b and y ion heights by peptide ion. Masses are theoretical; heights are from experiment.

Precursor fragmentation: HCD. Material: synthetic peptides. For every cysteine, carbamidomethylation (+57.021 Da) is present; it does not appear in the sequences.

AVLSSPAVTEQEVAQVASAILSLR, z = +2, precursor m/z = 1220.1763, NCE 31
171.1128 28 b(2)
175.1190 47 y(1)
284.1969 33 b(3)
375.2350 38 y(3)
488.3191 43 y(4)
601.4032 25 y(5)
759.4723 30 y(7)
830.5094 55 y(8)
929.5778 32 y(9)
991.5495 37 y(19)++
1057.6365 47 y(10)
1128.6736 59 y(11)
1212.6107 29 b(12)
1227.7419 35 y(12)
1356.7845 52 y(13)
1484.8431 29 y(14)
1714.9333 100 y(16)
1982.0917 25 y(19)

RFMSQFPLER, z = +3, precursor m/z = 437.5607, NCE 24
175.1190 7 y(1)
257.6528 32 y(4)++
304.1616 3 y(2)
331.1870 3 y(5)++
417.2456 10 y(3)
435.2173 10 b(3)
514.2984 100 y(4)
522.2493 7 b(4)
650.3079 69 b(5)
661.3668 14 y(5)
797.3763 10 b(6)

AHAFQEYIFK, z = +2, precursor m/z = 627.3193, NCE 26
147.1128 23 y(1)
209.1033 100 b(2)
280.1404 35 b(3)
294.1812 23 y(2)
407.2653 3 y(3)
427.2088 8 b(4)
523.2713 5 y(8)++
555.2674 9 b(5)
570.3286 4 y(4)
591.8007 46 y(9)++
684.3100 11 b(6)
699.3712 21 y(5)
827.4298 20 y(6)
847.3734 8 b(7)
960.4574 18 b(8)
974.4982 28 y(7)
1045.5353 71 y(8)
1107.5258 5 b(9)

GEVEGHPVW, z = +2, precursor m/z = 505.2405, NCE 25
187.0713 84 b(2)
205.0972 61 y(1)
286.1397 26 b(3)
401.2183 25 y(3)
412.2085 67 y(7)++
415.1823 5 b(4)
595.2987 44 y(5)
609.2627 9 b(6)
724.3413 97 y(6)
805.3839 48 b(8)
823.4097 100 y(7)

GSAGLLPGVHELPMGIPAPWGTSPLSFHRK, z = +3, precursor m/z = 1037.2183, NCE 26
147.1128 5 y(1)
273.1194 7 b(4)
386.2034 23 b(5)
440.2728 8 y(3)
499.2875 20 b(6)
565.3093 8 y(10)++
658.3489 6 y(11)++
706.8753 80 y(12)++
708.8688 11 b(15)++
752.4301 9 b(9)
765.4109 10 b(16)++
790.9202 75 y(14)++
884.5101 12 y(7)
971.5421 8 y(8)
990.0197 11 y(18)++
1018.5316 15 b(11)
1129.6113 12 y(10)
1131.6157 13 b(12)
1179.6124 13 y(21)++
1306.1837 100 y(24)++
1362.7258 16 y(25)++
1412.7433 29 y(12)
1416.7303 10 b(15)
1529.8145 35 b(16)
1580.8333 15 y(14)

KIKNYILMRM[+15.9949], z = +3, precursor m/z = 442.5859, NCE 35
166.0532 6 y(1)
185.6443 1 b(3)++
227.1011 1 y(3)++
242.1863 7 b(2)
242.6657 1 b(4)++
283.6431 4 y(4)++
322.1544 8 y(2)
324.1974 6 b(5)++
370.2813 4 b(3)
380.7394 2 b(6)++
453.1948 47 y(3)
484.3242 3 b(4)
542.7857 2 y(8)++
566.2789 100 y(4)
599.3278 1 y(9)++
647.3875 12 b(5)
679.3630 8 y(5)
760.4716 4 b(6)
842.4263 2 y(6)
956.4692 2 y(7)

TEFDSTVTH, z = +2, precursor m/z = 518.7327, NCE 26
156.0768 44 y(1)
231.0975 68 b(2)
257.1244 15 y(2)
356.1928 4 y(3)
378.1660 5 b(3)
403.6876 5 y(7)++
457.2405 4 y(4)
468.2089 3 y(8)++
544.2725 18 y(5)
659.2995 28 y(6)
806.3679 100 y(7)
935.4105 5 y(8)